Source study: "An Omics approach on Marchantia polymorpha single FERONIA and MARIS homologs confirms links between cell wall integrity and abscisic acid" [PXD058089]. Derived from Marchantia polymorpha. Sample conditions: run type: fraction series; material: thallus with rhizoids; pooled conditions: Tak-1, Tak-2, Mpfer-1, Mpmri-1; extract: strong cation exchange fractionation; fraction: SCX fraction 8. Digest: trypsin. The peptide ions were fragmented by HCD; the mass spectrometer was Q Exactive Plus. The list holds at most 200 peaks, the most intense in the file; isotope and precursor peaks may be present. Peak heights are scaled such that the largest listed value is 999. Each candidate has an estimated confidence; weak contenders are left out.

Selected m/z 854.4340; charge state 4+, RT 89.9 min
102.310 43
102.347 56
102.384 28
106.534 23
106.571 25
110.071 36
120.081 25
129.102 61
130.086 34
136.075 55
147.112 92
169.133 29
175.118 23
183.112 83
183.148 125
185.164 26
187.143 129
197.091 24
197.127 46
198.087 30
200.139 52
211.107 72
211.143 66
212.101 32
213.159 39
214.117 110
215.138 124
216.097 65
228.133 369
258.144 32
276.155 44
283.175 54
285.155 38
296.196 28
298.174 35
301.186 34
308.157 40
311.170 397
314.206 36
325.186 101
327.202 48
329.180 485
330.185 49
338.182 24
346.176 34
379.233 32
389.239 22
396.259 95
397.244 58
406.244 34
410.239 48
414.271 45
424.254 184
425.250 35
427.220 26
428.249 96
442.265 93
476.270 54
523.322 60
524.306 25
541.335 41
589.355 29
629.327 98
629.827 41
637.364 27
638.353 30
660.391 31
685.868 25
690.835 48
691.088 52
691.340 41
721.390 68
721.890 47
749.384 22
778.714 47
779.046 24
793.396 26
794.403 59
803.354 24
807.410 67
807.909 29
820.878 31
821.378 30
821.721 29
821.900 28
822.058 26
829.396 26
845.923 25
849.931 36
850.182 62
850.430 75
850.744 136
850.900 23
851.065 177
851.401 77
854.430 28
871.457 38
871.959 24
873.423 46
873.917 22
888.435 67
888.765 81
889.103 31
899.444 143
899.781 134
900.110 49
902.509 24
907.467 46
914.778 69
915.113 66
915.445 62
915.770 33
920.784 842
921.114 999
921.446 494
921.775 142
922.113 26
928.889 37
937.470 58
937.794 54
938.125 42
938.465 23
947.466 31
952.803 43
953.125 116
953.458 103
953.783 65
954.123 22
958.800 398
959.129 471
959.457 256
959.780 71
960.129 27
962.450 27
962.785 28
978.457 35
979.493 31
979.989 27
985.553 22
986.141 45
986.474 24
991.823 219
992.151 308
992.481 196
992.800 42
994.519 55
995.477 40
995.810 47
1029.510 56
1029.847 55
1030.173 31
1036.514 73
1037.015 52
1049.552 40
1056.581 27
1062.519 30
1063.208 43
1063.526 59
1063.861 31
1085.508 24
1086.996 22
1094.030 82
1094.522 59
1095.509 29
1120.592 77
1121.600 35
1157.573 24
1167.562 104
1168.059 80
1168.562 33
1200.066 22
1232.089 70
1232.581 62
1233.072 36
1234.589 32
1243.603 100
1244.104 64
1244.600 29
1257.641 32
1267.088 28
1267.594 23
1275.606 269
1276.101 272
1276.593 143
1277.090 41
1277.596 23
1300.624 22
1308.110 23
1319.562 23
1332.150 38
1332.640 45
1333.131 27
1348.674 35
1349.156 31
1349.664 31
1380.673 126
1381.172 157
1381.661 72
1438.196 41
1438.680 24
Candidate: LNTIVNPISEFDNSEKGDALHAM(ox)ELALSLEK
Estimated probability: 99%
Error: +1.3 ppm; Organism: Marchantia polymorpha; Observed mass: 3413.707 Da; Order not fixed by the main ion series: L1-N2, S14-E15, G17-D18, E24-L25
Ions assigned:
Imm-H	110.071
Imm-F	120.081
y1-H2O	129.102
y1-NH3	130.086
y1	147.112
internal PI-CO	183.148
internal IV-CO	185.164
internal TI-CO	187.143
internal TI-H2O	197.127
internal NT-H2O	198.087
a2	200.139
b2-NH3	211.107
internal PI	211.143
internal NP	212.101
internal IV	213.159
internal VN	214.117
internal TI	215.138
internal NT	216.097
b2	228.133
y2-H2O	258.144
y2	276.155
internal TIV-H2O	296.196
internal PIS	298.174
a3	301.186
b3-H2O	311.170
internal TIV	314.206
internal NPI	325.186
internal IVN	327.202
b3	329.180
b3 isotope	330.185
y3	389.239
a4	414.271
b4-H2O	424.254
internal PISE	427.220
internal NTIV	428.249
b4	442.265
y4	476.270
b5-H2O	523.322
b5-NH3	524.306
b5	541.335
y5	589.355
y11++	629.327
y11++ isotope	629.827
b6-H2O	637.364
b6-NH3	638.353
y6	660.391
y12++	685.868
y13++	721.390
y13++ isotope	721.890
y21+++	778.714
y21+++ isotope	779.046
y15++	807.410
y15++ isotope	807.909
p-H2O++++	849.931
p-NH3++++	850.182
p-NH3++++ isotope	850.430
y23+++	850.744
p++++	854.430
y16++	871.457
y16++ isotope	871.959
y24+++	888.435
y24+++ isotope	888.765
y24+++ 2nd isotope	889.103
y8	902.509
y25+++	920.784
y25+++ isotope	921.114
y25+++ 2nd isotope	921.446
y25+++ 3rd isotope	921.775
y26+++	958.800
y26+++ isotope	959.129
y26+++ 2nd isotope	959.457
b18-H2O++	978.457
y18++	979.493
y18++ isotope	979.989
y9-CH4SO	985.553
y27+++	991.823
y27+++ isotope	992.151
y27+++ 2nd isotope	992.481
y28+++	1029.510
y28+++ isotope	1029.847
y28+++ 2nd isotope	1030.173
y19++	1036.514
y19++ isotope	1037.015
y9	1049.552
y29+++	1063.208
y20-NH3++	1085.508
y20++	1094.030
y20++ isotope	1094.522
y10	1120.592
y10 isotope	1121.600
y21++	1167.562
y21++ isotope	1168.059
y21++ 2nd isotope	1168.562
y22++	1232.089
y22++ isotope	1232.581
y22++ 2nd isotope	1233.072
y23-CH4SO++	1243.603
y23-CH4SO++ isotope	1244.104
y23-CH4SO++ 2nd isotope	1244.600
y11	1257.641
y23-NH3++	1267.088
y23-NH3++ isotope	1267.594
y23++	1275.606
y23++ isotope	1276.101
y23++ 2nd isotope	1276.593
y23++ 3rd isotope	1277.090
y24++	1332.150
y24++ isotope	1332.640
y24++ 2nd isotope	1333.131
y25-CH4SO++	1348.674
y25++	1380.673
y25++ isotope	1381.172